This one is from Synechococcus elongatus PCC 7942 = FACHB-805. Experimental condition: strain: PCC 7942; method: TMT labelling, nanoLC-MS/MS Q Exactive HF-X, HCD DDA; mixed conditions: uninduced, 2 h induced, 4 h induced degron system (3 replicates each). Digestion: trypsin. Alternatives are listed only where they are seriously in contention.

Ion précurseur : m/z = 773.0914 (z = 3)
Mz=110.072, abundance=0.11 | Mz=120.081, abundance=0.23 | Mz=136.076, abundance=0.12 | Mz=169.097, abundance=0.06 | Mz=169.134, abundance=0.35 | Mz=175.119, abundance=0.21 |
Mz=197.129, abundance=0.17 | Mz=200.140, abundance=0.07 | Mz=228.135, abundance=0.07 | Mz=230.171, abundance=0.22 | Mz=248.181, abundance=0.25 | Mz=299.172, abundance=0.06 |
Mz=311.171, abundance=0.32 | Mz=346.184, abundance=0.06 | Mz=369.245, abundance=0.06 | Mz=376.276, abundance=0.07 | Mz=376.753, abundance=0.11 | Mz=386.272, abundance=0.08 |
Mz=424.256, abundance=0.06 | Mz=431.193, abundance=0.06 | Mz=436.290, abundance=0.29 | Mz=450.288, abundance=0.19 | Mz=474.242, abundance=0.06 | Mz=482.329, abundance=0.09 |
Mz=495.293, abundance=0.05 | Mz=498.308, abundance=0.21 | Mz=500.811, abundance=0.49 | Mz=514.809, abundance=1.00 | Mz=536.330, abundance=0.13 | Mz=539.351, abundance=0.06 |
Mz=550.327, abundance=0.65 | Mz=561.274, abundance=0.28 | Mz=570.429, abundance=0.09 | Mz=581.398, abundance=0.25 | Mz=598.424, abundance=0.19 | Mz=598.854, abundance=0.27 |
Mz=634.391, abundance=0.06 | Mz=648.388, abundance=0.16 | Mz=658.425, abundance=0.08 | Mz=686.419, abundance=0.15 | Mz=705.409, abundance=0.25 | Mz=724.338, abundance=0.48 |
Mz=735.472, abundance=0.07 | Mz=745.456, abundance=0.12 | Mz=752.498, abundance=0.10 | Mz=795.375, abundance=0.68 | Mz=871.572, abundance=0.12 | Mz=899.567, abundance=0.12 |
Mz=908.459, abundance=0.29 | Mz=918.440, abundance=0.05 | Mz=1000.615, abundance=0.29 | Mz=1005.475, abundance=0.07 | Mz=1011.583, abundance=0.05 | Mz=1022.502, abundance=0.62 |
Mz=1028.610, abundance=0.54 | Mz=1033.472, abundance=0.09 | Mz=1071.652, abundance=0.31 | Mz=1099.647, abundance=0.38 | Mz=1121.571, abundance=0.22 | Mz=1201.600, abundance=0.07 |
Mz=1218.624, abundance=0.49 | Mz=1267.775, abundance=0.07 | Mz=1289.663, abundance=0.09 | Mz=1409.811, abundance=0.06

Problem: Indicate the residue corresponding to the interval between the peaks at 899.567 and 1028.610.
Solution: The match is glutamate (E): gap 129.043, residue mass 129.043.

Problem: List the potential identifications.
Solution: (tmt)-RLVPGFEAPVNLAYSQGNR - 0.99

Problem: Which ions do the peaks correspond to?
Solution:
mz,ion
175.119,y1
346.184,y3
474.242,y4
561.274,y5
724.338,y6
795.375,y7
908.459,y8
1022.502,y9
1121.571,y10
1218.624,y11
1289.663,y12
386.272,b1
598.424,b3
752.498,b5
376.753,b5^2
899.567,b6
450.288,b6^2
1028.610,b7
514.809,b7^2
1099.647,b8
550.327,b8^2
598.854,b9^2
648.388,b10^2
1409.811,b11
705.409,b11^2
1005.475,y9-17
1201.600,y11-17
482.329,b2-17
581.398,b3-17
735.472,b5-17
1011.583,b7-17
570.429,a3
871.572,a6
1000.615,a7
1071.652,a8
169.097,int(AP)
169.134,int(VP-28)
197.129,int(VP)
200.140,int(NL-28)
228.135,int(NL)
299.172,int(NLA)
311.171,int(PVN)
424.256,int(PVNL)
431.193,int(PGFE)
495.293,int(PVNLA)
120.081,Imm-F
136.076,Imm-Y
230.171,whole tag

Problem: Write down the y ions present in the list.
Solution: y1, y3, y4, y5, y6, y7, y8, y9, y10, y11 and y12.

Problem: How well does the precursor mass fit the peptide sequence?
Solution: theoretical_mz=773.0920; error=-0.8 ppm.

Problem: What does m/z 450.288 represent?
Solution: The ion at m/z 450.288 is b6^2, corresponding to the first 6 residues (RLVPGF), charge 2+.